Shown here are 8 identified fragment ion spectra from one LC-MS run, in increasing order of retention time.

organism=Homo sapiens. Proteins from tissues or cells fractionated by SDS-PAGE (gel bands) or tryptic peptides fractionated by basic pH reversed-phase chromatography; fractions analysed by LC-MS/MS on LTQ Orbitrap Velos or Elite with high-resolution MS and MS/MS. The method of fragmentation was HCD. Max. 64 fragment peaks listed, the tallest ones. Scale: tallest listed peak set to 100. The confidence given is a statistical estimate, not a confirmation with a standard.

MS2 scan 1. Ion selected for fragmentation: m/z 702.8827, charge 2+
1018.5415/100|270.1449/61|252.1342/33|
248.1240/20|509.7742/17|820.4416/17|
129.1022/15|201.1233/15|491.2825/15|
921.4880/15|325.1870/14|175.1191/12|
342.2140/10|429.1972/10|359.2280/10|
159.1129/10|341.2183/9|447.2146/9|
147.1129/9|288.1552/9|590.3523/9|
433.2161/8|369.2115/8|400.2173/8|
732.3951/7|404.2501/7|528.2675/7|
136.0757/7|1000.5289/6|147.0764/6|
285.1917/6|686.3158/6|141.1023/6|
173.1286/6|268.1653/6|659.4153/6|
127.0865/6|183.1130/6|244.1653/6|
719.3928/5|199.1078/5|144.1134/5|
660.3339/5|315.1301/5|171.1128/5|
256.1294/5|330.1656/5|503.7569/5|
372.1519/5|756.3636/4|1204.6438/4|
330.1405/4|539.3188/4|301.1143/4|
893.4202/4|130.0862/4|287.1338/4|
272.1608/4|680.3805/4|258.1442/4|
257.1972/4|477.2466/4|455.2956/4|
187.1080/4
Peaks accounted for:
- y(1), 147.11
- y(4), 404.25
- y(5), 491.28
- y(6), 590.35
- y(7), 719.39
- y(8), 820.44
- y(9), 921.49
- y(10), 1018.54
- y(10)^2, 509.77
- y(12), 1204.64
- b(2), 201.12
- b(3), 288.16
- y(1)-H2O, 129.10
- y(1)-NH3, 130.09
- y(3)-H2O, 285.19
- y(10)-H2O, 1000.53
- b(2)-H2O, 183.11
- b(3)-H2O, 270.14
- b(4)-H2O, 369.21
- a(2), 173.13
- int(SV-CO), 159.11
- int(PT-CO), 171.11
- int(SV), 187.11
- int(PT), 199.11
- int(TGV), 258.14
- int(TEV), 330.17
- int(PTTE), 429.20
- int(PTTEV), 528.27
Possible peptides:
#1 LSSVPTTEVSTGVK, almost certain

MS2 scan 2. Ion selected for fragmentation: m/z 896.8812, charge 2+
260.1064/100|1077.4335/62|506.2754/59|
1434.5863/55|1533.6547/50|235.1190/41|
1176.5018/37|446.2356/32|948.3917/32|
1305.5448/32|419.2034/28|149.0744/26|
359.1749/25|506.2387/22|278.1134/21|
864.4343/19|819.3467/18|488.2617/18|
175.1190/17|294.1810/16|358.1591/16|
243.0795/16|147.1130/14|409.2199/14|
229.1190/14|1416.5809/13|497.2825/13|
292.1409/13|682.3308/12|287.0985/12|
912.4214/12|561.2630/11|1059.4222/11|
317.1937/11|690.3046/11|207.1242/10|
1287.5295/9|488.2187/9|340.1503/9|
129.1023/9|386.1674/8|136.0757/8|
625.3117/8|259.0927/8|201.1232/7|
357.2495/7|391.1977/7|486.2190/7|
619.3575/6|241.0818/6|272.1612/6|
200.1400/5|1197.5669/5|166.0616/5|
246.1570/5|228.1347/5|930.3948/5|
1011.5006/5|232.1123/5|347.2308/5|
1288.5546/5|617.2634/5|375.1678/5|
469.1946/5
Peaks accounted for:
- y(1), 175.12
- y(2), 246.16
- y(3), 317.19
- y(4), 446.24
- y(5), 561.26
- y(6), 690.30
- y(7), 819.35
- y(8), 948.39
- y(9), 1077.43
- y(10), 1176.50
- y(11), 1305.54
- y(12), 1434.59
- y(13), 1533.65
- b(2), 260.11
- b(3), 359.17
- b(4), 488.22
- b(5), 617.26
- y(9)-H2O, 1059.42
- y(11)-H2O, 1287.53
- y(12)-H2O, 1416.58
- b(2)-NH3, 243.08
- a(2), 232.11
- int(QV-CO), 200.14
- int(VE-CO), 201.12
- int(QV), 228.13
- int(VE), 229.12
- int(EE-H2O), 241.08
- int(EE), 259.09
- int(VEE-H2O), 340.15
- int(VEE), 358.16
- int(QVEE), 486.22
Possible peptides:
#1 MQVEEVEEEEDEAAR, almost certain

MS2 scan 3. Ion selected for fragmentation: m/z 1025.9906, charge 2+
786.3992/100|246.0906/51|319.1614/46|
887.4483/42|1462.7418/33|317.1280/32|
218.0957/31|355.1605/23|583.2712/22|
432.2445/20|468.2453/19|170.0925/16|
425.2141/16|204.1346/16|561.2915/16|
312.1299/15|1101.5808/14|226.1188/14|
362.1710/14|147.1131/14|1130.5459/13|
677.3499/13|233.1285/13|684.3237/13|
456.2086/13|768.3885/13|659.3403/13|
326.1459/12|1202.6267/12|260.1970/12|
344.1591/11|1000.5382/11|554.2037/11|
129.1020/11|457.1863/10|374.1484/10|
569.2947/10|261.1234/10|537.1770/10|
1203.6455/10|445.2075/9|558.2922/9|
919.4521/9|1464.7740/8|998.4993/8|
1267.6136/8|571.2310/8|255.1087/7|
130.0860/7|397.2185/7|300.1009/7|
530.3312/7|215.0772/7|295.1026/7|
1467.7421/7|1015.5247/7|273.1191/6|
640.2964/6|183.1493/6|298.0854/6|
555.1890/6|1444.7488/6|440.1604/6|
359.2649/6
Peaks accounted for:
- y(1), 147.11
- y(2), 204.13
- y(3), 319.16
- y(4), 432.24
- y(5), 561.29
- y(7), 786.40
- y(8), 887.45
- y(9), 1000.54
- y(10), 1101.58
- y(11), 1202.63
- y(13), 1462.74
- b(2), 246.09
- b(3), 317.13
- b(4), 374.15
- y(1)-H2O, 129.10
- y(1)-NH3, 130.09
- y(7)-H2O, 768.39
- b(3)-NH3, 300.10
- b(5)-H2O, 457.19
- b(6)-H2O, 571.23
- a(2), 218.10
- int(PQ), 226.12
- int(PY-CO), 233.13
- int(GTN-H2O), 255.11
- int(PY), 261.12
- int(GTN), 273.12
- int(AGTN), 344.16
- int(PQE), 355.16
- int(PYT), 362.17
- int(TPQE), 456.21
- int(PQEI), 468.25
- int(PQEIN(deam)), 583.27
- int(PQEIN(deam)G), 640.30
- int(PYTTIT), 677.35
Possible peptides:
#1 NMAGTNPYTTITPQEIN(deam)GK, almost certain

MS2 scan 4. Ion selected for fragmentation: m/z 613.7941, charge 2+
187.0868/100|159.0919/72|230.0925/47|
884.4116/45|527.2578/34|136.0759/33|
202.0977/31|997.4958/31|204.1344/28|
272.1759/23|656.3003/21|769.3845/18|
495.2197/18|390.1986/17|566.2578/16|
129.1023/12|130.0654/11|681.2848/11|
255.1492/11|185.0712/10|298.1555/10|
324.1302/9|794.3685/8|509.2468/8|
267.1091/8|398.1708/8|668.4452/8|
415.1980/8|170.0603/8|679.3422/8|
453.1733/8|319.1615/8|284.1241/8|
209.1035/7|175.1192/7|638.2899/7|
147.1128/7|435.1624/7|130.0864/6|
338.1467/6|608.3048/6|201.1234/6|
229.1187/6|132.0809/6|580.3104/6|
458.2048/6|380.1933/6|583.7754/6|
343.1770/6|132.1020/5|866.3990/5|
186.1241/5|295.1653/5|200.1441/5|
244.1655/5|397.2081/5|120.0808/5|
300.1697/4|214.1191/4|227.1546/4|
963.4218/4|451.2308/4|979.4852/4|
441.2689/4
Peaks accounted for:
- y(1), 147.11
- y(2), 204.13
- y(3), 319.16
- y(4), 390.20
- y(5), 527.26
- y(6), 656.30
- y(7), 769.38
- y(8), 884.41
- y(9), 997.50
- b(1), 230.09
- b(2), 343.18
- b(3), 458.20
- y(1)-H2O, 129.10
- y(1)-NH3, 130.09
- y(2)-H2O, 186.12
- y(5)-H2O, 509.25
- y(6)-H2O, 638.29
- y(8)-H2O, 866.40
- y(9)-H2O, 979.49
- a(1), 202.10
- int(LD-CO), 201.12
- int(HA), 209.10
- int(LD), 229.12
- int(EH), 267.11
- int(HAD), 324.13
- int(EHA), 338.15
- int(IEH), 380.19
- int(IEHA), 451.23
- int(EHAD), 453.17
- int(DIEH), 495.22
- imm W, 159.09
Possible peptides:
#1 (carb)-WLDIEHADGK, almost certain

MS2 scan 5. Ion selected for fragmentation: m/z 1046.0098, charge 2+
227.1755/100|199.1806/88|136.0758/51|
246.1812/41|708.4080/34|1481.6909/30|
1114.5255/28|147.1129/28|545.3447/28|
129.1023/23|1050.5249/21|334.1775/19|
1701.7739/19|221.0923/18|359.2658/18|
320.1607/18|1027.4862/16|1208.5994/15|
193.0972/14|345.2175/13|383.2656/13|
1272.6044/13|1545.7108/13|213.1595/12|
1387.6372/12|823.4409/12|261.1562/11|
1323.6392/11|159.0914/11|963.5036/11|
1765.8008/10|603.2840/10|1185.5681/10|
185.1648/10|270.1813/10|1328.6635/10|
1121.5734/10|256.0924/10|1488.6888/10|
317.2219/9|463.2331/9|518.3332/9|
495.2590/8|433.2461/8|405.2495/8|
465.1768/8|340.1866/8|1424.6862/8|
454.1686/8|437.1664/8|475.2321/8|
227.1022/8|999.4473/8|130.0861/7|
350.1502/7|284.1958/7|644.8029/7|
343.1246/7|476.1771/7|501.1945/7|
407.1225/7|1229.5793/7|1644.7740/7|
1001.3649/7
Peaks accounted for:
- y(1), 147.11
- y(2), 246.18
- y(3), 359.27
- y(4), 545.34
- y(5), 708.41
- y(6), 823.44
- y(8), 1027.49
- y(9), 1114.53
- y(10), 1185.57
- y(11), 1272.60
- y(12), 1387.64
- y(13), 1488.69
- y(14), 1545.71
- y(16), 1765.80
- b(2), 227.18
- b(4), 383.27
- y(1)-H2O, 129.10
- y(1)-NH3, 130.09
- y(9)-CH4SO, 1050.52
- y(11)-CH4SO, 1208.60
- y(14)-CH4SO, 1481.69
- y(16)-CH4SO, 1701.77
- a(2), 199.18
- int(LV-CO), 185.16
- int(GY-CO), 193.10
- int(LV), 213.16
- int(GY), 221.09
- int(LVG), 270.18
- int(VGY), 320.16
- int(YW), 350.15
- int(SGM(ox)D), 407.12
- int(LVGY), 433.25
- int(YGTD), 437.17
- int(YWI), 463.23
- int(DYW), 465.18
- imm Y, 136.08
- imm W, 159.09
Possible peptides:
#1 LLVGYGTDSASGM(ox)DYWIVK, almost certain

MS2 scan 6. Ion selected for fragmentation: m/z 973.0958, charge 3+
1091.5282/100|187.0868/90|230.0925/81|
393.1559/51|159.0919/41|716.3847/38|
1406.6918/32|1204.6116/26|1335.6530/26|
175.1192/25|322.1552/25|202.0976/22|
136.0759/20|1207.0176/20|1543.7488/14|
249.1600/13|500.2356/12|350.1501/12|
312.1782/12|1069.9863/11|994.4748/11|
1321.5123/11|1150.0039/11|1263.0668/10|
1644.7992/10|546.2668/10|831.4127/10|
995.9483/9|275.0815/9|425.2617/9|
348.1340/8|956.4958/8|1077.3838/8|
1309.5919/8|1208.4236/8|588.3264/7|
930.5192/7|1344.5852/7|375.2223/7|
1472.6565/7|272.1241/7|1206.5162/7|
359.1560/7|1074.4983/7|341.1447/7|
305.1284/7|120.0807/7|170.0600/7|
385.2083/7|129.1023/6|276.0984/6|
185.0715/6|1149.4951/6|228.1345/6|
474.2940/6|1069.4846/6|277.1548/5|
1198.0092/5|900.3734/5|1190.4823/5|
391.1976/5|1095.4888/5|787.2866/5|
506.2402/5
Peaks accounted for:
- y(1), 175.12
- y(2), 312.18
- y(3), 425.26
- y(4), 588.33
- y(5), 716.38
- y(6), 831.41
- y(7), 994.47
- y(8), 1091.53
- y(8)^2, 546.27
- y(9), 1204.61
- y(10), 1335.65
- y(11), 1406.69
- y(12), 1543.75
- y(13), 1644.80
- y(16)^2, 995.95
- y(17)^2, 1069.48
- y(18)^2, 1149.50
- y(19)^2, 1206.52
- y(20)^2, 1263.07
- y(21)^2, 1344.59
- b(1), 230.09
- b(2), 393.16
- b(3), 506.24
- y(8)-NH3, 1074.50
- y(19)-NH3^2, 1198.01
- a(1), 202.10
- int(IN), 228.13
- int(YI-CO), 249.16
- int(NC(cam)), 275.08
- int(YI), 277.15
- int(YIN), 391.20
- imm F, 120.08
- imm Y, 136.08
- imm W, 159.09
- y(17)^2 13C, 1069.99
- y(18)^2 13C, 1150.00
- y(19)^2 13C, 1207.02
Possible peptides:
#1 (carb)-WYINC(cam)FGC(cam)ETHAMLPYDQYLHR, almost certain

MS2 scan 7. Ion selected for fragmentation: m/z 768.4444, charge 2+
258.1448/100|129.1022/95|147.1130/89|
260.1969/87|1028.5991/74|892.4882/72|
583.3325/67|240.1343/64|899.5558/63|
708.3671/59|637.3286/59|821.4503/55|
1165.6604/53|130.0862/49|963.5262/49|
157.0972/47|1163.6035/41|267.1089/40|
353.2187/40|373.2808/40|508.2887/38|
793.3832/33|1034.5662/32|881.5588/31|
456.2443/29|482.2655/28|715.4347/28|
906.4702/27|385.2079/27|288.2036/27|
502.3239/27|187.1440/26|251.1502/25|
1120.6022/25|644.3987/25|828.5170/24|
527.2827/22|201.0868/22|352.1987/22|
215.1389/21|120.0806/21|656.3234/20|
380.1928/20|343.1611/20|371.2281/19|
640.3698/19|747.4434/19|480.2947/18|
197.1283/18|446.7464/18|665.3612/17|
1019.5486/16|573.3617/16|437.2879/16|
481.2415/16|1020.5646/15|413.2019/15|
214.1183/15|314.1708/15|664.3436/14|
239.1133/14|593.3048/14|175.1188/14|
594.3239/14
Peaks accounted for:
- y(1), 147.11
- y(2), 260.20
- y(3), 373.28
- y(4), 502.32
- y(5), 573.36
- y(6), 644.40
- y(7), 715.43
- y(8), 828.52
- y(9), 899.56
- y(10), 1028.60
- y(11), 1165.66
- y(11)^2, 583.33
- b(2), 157.10
- b(3), 258.14
- b(4), 371.23
- b(5), 508.29
- b(6), 637.33
- b(7), 708.37
- b(8), 821.45
- b(9), 892.49
- b(9)^2, 446.75
- b(10), 963.53
- b(10)^2, 482.27
- b(11), 1034.57
- b(12), 1163.60
- y(1)-NH3, 130.09
- b(3)-H2O, 240.13
- b(4)-H2O, 353.22
- a(2), 129.10
- a(5), 480.29
- int(TL-CO), 187.14
- int(TL-H2O), 197.13
- int(EA), 201.09
- int(AAA), 214.12
- int(TL), 215.14
- int(HE-CO), 239.11
- int(LH), 251.15
- int(HE), 267.11
- int(EAL), 314.17
- int(AAAE), 343.16
- int(TLH), 352.20
- int(LHE), 380.19
- int(EALA), 385.21
- int(TLHE), 481.24
Possible peptides:
#1 GVTLHEALAAAELLK, almost certain

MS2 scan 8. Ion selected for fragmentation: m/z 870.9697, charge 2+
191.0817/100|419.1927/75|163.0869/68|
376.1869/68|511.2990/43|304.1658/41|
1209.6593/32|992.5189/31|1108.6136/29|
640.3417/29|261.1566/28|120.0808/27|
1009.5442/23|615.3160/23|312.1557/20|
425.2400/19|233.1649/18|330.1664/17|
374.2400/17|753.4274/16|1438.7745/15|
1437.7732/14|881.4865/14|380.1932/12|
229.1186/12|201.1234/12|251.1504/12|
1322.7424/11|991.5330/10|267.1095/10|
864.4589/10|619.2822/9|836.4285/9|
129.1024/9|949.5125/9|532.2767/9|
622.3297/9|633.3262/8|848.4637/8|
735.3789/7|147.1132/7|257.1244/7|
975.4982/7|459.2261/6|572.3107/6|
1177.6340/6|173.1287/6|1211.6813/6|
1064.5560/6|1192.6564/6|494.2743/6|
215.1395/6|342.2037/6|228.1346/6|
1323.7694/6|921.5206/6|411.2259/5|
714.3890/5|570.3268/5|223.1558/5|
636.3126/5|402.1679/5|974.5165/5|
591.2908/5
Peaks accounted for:
- y(1), 147.11
- y(2), 261.16
- y(3), 374.24
- y(4), 511.30
- y(5), 640.34
- y(6), 753.43
- y(7), 881.49
- y(8), 1009.54
- y(9), 1108.61
- y(10), 1209.66
- y(11), 1322.74
- y(12), 1437.77
- b(1), 191.08
- b(2), 304.17
- b(3), 419.19
- b(4), 532.28
- b(5), 633.33
- y(1)-H2O, 129.10
- y(4)-NH3, 494.27
- y(5)-H2O, 622.33
- y(7)-NH3, 864.46
- y(8)-H2O, 991.53
- y(8)-NH3, 992.52
- b(5)-H2O, 615.32
- b(6)-H2O, 714.39
- a(1), 163.09
- int(TV-CO), 173.13
- int(TV), 201.12
- int(LT), 215.14
- int(HL-CO), 223.16
- int(VQ), 228.13
- int(LD), 229.12
- int(HL), 251.15
- int(QQ), 257.12
- int(EH), 267.11
- int(DLT-H2O), 312.16
- int(DLT), 330.17
- int(LDL), 342.20
- int(IEH), 380.19
- imm F, 120.08
- y(12) 13C, 1438.77
Possible peptides:
#1 (carb)-FLDLTVQQIEHLNK, almost certain